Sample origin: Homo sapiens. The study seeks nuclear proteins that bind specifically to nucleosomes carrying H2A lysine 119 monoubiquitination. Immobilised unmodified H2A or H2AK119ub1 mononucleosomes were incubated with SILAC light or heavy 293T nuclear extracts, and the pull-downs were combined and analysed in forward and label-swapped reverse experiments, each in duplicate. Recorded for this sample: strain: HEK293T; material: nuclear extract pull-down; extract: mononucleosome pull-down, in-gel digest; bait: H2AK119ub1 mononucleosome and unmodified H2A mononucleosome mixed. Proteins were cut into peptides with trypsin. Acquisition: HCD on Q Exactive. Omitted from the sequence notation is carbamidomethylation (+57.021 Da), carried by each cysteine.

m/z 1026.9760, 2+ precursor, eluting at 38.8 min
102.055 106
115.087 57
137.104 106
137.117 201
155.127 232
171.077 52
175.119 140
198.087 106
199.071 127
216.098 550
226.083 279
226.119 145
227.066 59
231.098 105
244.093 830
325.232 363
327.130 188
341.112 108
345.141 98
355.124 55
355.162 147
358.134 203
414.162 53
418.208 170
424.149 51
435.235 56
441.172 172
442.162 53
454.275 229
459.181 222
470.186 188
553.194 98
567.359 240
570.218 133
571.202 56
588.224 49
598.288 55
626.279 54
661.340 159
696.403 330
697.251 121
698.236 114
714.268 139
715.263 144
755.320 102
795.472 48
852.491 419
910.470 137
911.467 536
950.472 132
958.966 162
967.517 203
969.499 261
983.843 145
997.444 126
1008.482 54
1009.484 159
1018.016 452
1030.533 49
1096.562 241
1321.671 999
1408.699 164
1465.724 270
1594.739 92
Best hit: NENTEGSPQEDGVELEGLK[Label:13C(6)15N(2)] (0.99)
Mass error: -0.0 ppm | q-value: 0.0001 | Protein match: DNA topoisomerase 2-alpha (TOP2A, P11388) | Taxon: Homo sapiens | Precursor neutral mass: 2051.937 Da
Explained peaks:
102.055 106 Imm-E
115.087 57 unknown
137.104 106 unknown
137.117 201 y1-H2O
155.127 232 y1
171.077 52 unknown
175.119 140 unknown
198.087 106 unknown
199.071 127 unknown
216.098 550 a2
226.083 279 b2-H2O
226.119 145 int(PQ)
227.066 59 b2-NH3
231.098 105 int(TE)
244.093 830 b2
325.232 363 y3
327.130 188 int(ENT-H2O)
341.112 108 b3-NH3
345.141 98 int(ENT)
355.124 55 unknown
355.162 147 int(PQE)
358.134 203 b3
414.162 53 unknown
418.208 170 unknown
424.149 51 unknown
435.235 56 unknown
441.172 172 b4-H2O
442.162 53 unknown
454.275 229 y4
459.181 222 b4
470.186 188 int(PQED)
553.194 98 unknown
567.359 240 y5
570.218 133 b5-H2O
571.202 56 b5-NH3
588.224 49 b5
598.288 55 unknown
626.279 54 int(PQEDGV)
661.340 159 y12^2+
696.403 330 y6
697.251 121 unknown
698.236 114 unknown
714.268 139 b7-H2O
715.263 144 unknown
755.320 102 unknown
795.472 48 y7
852.491 419 y8
910.470 137 unknown
911.467 536 unknown
950.472 132 unknown
958.966 162 unknown
967.517 203 y9
969.499 261 unknown
983.843 145 unknown
997.444 126 unknown
1008.482 54 unknown
1009.484 159 unknown
1018.016 452 unknown
1030.533 49 unknown
1096.562 241 y10
1321.671 999 y12
1408.699 164 y13
1465.724 270 y14
1594.739 92 unknown